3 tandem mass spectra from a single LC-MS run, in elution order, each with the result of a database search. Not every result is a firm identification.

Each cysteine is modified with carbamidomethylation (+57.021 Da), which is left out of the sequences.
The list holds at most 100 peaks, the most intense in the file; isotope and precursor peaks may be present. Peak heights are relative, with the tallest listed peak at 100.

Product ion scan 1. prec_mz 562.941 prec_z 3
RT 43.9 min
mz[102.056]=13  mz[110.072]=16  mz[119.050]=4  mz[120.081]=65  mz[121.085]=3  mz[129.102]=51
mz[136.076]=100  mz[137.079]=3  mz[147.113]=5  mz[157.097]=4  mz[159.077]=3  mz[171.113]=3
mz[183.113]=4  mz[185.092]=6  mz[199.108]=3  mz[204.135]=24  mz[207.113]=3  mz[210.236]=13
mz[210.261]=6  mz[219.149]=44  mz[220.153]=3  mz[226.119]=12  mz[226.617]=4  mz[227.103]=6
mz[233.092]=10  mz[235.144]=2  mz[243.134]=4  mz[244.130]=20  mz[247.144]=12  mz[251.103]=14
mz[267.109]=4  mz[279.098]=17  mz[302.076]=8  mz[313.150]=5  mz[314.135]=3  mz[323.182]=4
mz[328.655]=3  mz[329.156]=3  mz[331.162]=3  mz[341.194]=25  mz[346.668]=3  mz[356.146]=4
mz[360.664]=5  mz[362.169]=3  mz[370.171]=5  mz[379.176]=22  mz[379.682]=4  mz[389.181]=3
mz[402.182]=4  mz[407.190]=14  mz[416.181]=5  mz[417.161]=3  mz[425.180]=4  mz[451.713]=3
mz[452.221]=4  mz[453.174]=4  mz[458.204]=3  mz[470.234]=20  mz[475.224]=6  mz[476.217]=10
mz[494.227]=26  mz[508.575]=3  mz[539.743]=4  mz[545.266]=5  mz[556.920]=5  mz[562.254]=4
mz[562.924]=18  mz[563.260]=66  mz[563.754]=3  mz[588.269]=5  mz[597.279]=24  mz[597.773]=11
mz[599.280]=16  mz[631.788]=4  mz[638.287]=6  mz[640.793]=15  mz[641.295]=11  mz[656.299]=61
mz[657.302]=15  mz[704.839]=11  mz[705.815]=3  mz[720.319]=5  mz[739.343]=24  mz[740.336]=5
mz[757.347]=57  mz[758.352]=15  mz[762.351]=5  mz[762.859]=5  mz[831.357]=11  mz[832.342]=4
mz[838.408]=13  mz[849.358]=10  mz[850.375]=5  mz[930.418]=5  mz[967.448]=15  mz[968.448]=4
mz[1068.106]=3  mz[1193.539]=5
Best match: unidentified

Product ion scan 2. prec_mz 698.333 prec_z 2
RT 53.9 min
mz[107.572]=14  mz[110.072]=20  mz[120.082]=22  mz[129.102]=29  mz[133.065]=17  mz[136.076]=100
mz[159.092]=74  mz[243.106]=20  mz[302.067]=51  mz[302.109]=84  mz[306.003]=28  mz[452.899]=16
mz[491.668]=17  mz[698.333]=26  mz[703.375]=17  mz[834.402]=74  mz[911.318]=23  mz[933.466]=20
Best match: YGNQVMAEELNK, 90%
Marked peaks: y1-H2O = 129.102, immonium Y = 136.076, p++ = 698.333, y6 = 703.375, y7 = 834.402, y8 = 933.466

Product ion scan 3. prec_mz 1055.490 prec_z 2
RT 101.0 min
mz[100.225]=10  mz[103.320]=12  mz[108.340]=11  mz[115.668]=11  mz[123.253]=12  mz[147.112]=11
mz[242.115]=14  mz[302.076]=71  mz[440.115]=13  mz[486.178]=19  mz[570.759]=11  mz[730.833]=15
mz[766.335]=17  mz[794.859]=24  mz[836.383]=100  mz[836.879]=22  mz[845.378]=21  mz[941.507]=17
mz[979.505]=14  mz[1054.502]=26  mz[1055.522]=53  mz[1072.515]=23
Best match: unknown

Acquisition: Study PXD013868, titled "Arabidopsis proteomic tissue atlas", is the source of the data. Organism of origin: Arabidopsis thaliana. Digestion protease: trypsin. Fragmentation: HCD; instrument: Q Exactive HF.